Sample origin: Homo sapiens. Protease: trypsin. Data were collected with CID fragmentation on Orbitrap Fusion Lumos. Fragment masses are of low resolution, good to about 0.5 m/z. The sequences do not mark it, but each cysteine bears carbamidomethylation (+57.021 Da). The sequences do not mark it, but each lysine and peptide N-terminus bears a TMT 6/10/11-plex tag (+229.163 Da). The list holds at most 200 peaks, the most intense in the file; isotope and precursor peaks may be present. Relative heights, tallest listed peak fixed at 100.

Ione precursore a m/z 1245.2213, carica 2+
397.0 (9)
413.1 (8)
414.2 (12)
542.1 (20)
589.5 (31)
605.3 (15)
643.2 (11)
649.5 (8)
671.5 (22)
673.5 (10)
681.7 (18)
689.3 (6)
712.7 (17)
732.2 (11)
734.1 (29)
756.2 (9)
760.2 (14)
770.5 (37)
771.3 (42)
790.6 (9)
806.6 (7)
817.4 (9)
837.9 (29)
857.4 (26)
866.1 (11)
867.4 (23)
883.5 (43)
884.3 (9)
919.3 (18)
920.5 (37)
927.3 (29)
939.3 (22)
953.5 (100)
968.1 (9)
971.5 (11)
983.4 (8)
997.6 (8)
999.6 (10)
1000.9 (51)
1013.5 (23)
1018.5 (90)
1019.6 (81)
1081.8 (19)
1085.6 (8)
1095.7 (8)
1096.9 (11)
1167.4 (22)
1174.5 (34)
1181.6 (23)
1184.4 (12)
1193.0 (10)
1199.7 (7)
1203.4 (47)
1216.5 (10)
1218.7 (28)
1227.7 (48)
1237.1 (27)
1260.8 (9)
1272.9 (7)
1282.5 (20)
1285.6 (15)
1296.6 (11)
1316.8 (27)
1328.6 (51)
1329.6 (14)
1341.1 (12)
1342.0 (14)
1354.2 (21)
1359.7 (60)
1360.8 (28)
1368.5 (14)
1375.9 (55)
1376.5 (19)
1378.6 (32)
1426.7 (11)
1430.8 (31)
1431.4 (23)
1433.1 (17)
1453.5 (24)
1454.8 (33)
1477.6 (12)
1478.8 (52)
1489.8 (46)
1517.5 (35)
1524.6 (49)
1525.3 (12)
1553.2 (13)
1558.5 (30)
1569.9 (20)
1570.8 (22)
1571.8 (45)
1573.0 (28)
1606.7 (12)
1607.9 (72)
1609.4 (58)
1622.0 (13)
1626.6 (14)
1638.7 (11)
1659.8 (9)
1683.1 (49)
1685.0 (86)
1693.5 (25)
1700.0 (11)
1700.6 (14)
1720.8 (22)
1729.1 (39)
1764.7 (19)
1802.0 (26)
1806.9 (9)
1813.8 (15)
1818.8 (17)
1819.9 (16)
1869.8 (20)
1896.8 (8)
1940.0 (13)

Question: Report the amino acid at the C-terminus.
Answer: Lysine (K)

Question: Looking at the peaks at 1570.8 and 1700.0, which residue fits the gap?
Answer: The gap comes to 129.2. The residue that fits is glutamate (E), residue mass 129.0.

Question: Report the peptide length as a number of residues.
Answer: A total of 18 residues.

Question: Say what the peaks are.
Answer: 790.6: y5, 919.3: y6 +E, 1018.5: y7 +V, 1218.7: y9 +SL, 1818.8: y14, 671.5: b4, 770.5: b5 +V, 883.5: b6 +L, 1570.8: b12, 1700.0: b13 +E, 1802.0: y14-17, 1819.9: y14 isotope

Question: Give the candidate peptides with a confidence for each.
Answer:
1) LQAEVLECVSLVELTSLK, near certain, 98%

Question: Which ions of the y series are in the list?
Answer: y5, y6, y7, y9 and y14.

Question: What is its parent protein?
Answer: Adenine phosphoribosyltransferase (APRT, P07741), residues 146 to 163.

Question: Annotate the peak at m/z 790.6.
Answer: That peak, m/z 790.6, is y5: the last 5 residues (LTSLK), charge 1+.

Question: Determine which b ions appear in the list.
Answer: b4, b5, b6, b12 and b13.